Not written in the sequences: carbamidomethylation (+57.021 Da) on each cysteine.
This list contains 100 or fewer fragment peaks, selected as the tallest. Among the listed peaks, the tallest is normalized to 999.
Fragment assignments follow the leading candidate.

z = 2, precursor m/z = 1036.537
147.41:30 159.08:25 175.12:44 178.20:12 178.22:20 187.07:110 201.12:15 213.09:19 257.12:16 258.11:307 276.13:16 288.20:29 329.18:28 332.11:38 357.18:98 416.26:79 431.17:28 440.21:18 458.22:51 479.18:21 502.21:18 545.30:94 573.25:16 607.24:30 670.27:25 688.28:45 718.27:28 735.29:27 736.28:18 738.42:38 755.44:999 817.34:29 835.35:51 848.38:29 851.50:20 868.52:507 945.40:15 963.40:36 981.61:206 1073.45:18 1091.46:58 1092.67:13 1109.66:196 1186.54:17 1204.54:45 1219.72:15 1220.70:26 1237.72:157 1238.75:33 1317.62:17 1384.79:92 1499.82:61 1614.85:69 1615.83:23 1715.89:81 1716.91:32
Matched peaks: y1 +R at 175.12, y2 +L at 288.20, y3 +Q at 416.26, y4 +E at 545.30, y6 +PI at 755.44, y7 +L at 868.52, y8 +I at 981.61, y9 +Q at 1109.66, y10 +Q at 1237.72, y11 +F at 1384.79, y12 +D at 1499.82, y13 +D at 1614.85, y14 +T at 1715.89, b2 +DA at 187.07, b3 +A at 258.11, b4 +V at 357.18, b5 +T at 458.22, b6 +D at 573.25, b7 +D at 688.28, b8 +F at 835.35, b9 +Q at 963.40, b10 +Q at 1091.46, b11 +I at 1204.54, b12 +L at 1317.62, y6-NH3 at 738.42, y7-NH3 at 851.50, y10-H2O at 1219.72, y10-NH3 at 1220.70, b5-H2O at 440.21, b7-H2O at 670.27, b8-H2O at 817.34, b9-H2O at 945.40, b10-H2O at 1073.45, b11-H2O at 1186.54, a2 at 159.08, a4 at 329.18, int VT at 201.12, int QQ at 257.12, int FQ at 276.13, int TDD at 332.11, int VTDD at 431.17, int TDDF at 479.18, y10 iso1 at 1238.75, y13 iso1 at 1615.83, y14 iso1 at 1716.91
Proposed peptides:
1. DAAVTDDFQQILPIEQLR 99%
Modified residues: none; Chemical formula: C91H146N24O31; Calculated monoisotopic mass: 2071.0586 Da; Backbone bonds with an ion: 15 of 17

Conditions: Sample conditions: run type: standard; material: synthetic tryptic peptide pool. For these measurements the instrument was Orbitrap Fusion ETD and fragmentation was done by HCD. The peptides are synthetic standards.